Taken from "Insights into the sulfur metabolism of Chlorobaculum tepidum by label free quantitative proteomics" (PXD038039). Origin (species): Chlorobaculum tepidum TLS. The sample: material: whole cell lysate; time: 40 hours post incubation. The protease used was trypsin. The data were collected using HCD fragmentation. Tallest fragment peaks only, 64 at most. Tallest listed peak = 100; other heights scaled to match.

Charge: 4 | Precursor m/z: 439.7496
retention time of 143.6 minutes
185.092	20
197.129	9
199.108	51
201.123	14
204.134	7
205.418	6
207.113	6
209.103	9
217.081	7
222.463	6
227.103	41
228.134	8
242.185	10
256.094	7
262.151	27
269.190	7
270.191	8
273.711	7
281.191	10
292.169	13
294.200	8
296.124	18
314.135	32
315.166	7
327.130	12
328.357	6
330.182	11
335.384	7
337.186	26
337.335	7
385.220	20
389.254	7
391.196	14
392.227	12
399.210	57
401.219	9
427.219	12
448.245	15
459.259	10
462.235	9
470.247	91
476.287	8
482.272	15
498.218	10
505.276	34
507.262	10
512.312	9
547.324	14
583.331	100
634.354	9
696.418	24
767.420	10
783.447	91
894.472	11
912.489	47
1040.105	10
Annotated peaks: 262.15 y2 +SR; 399.21 y3 +H; 470.25 y4 +A; 583.33 y5 +L; 292.17 y5^2; 696.42 y6 +I; 783.45 y7 +S; 392.23 y7^2; 912.49 y8 +E; 505.28 y9^2 +P; 337.19 y9^3; 242.19 b2 +IK; 389.25 b3 +F; 476.29 b4 +S; 894.47 y8-H2O; 459.26 b4-NH3; 185.09 int(SP); 199.11 int(PE-CO); 201.12 int(SI); 209.10 int(AH); 217.08 int(ES); 227.10 int(PE); 296.12 int(SPE-H2O); 314.14 int(SPE); 427.22 int(PESI)
Shortlist:
* IKFSIASPESILAHSR (confident, 99%)
Mods: none; Elemental formula: C79H130N22O23; Monoisotopic mass: 1754.9679 Da; Precursor error: +0.8 ppm; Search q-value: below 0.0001; Organism: Chlorobaculum tepidum; Residues the ladder does not order: I1-K2, I5-S7, S15-R16